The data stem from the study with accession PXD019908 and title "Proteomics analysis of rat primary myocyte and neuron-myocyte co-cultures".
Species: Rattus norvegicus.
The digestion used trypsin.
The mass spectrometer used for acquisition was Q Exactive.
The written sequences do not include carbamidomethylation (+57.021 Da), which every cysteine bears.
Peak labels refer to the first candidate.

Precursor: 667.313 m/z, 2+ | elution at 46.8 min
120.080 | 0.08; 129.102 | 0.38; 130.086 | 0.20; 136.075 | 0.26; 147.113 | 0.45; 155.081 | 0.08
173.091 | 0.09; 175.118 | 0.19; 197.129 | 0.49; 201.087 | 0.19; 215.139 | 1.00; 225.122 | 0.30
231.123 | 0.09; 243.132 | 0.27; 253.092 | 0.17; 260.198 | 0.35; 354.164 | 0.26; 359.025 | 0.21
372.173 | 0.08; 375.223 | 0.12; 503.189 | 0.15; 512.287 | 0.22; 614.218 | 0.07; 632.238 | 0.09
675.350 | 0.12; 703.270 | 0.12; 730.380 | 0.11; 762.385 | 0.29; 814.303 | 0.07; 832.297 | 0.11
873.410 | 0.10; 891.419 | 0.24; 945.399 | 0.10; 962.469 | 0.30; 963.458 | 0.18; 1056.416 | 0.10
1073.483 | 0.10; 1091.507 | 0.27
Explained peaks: 147.113 is y(1), 260.198 is y(2), 375.223 is y(3), 512.287 is y(4), 675.350 is y(5), 762.385 is y(6), 891.419 is y(7), 962.469 is y(8), 1091.507 is y(9), 243.132 is b(2), 372.173 is b(3), 129.102 is y(1)-18, 130.086 is y(1)-17, 873.410 is y(7)-18, 1073.483 is y(9)-18, 225.122 is b(2)-18, 354.164 is b(3)-18, 1056.416 is b(9)-18, 215.139 is a(2), 173.091 is internal-EA-28, 201.087 is internal-EA, 253.092 is internal-HD, 503.189 is internal-SYHD, 136.075 is immonium Y
Candidate sequences: {"ELEAESYHDIK": "99%"}
PTMs: none
Elemental formula: C58H88N14O22
Matched intensity: 75%
Bond coverage: 9 of 10
Protein match: Spectrin beta chain (Sptbn1, A6JQC5)
Precursor neutral mass: 1332.611 Da
Residues whose order the peaks leave open: E1-L2